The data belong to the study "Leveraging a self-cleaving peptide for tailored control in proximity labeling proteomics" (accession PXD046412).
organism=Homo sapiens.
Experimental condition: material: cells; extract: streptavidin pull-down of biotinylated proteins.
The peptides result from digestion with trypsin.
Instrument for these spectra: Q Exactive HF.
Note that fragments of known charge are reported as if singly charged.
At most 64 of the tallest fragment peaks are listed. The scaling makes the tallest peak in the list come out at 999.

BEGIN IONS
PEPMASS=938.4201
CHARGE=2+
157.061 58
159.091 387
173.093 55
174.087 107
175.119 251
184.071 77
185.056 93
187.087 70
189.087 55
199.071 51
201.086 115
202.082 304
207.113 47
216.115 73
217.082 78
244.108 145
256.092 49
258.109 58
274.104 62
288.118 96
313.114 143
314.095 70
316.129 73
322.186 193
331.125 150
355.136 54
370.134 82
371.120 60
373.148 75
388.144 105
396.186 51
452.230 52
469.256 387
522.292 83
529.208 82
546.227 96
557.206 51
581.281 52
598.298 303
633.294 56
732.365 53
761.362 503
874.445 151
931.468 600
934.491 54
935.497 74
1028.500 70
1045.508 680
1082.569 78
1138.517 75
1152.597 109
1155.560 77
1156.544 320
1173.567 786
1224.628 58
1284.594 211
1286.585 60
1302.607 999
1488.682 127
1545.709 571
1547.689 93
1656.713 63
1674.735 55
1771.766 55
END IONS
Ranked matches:
1. NSEGWEQNGLYEFFR	confident
Mods: none
Formula: C85H114N22O27
Calculated mass: 1874.8224 Da
Bonds covered: 13 of 14
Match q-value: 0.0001
Protein match: Calcium homeostasis endoplasmic reticulum protein (CHERP, Q8IWX8)
Organism: Homo sapiens
Neutral mass: 1874.826 Da
Order not shown by the fragments: N1-S2
What each peak is: {"imm W": 159.091, "a2+": 174.087, "y1+": 175.119, "b2-H2O+": 184.071, "b2-NH3+": 185.056, "int. SE-CO": 189.087, "int. SE-H2O": 199.071, "b2+": 202.082, "int. GW-CO": 216.115, "int. SE": 217.082, "int. GW": 244.108, "int. SEG-H2O": 256.092, "int. EQ": 258.109, "int. SEG": 274.104, "b3-H2O+": 313.114, "b3-NH3+": 314.095, "int. WE": 316.129, "y2+": 322.186, "b3+": 331.125, "b4-H2O+": 370.134, "b4-NH3+": 371.120, "int. EGW": 373.148, "b4+": 388.144, "y3-NH3+": 452.230, "y3+": 469.256, "y4+": 598.298, "y5+": 761.362, "y6+": 874.445, "y7+": 931.468, "y8+": 1045.508, "y9-H2O+": 1155.560, "y9-NH3+": 1156.544, "y9+": 1173.567, "y10-H2O+": 1284.594, "y10+": 1302.607, "y11+": 1488.682, "y12+": 1545.709}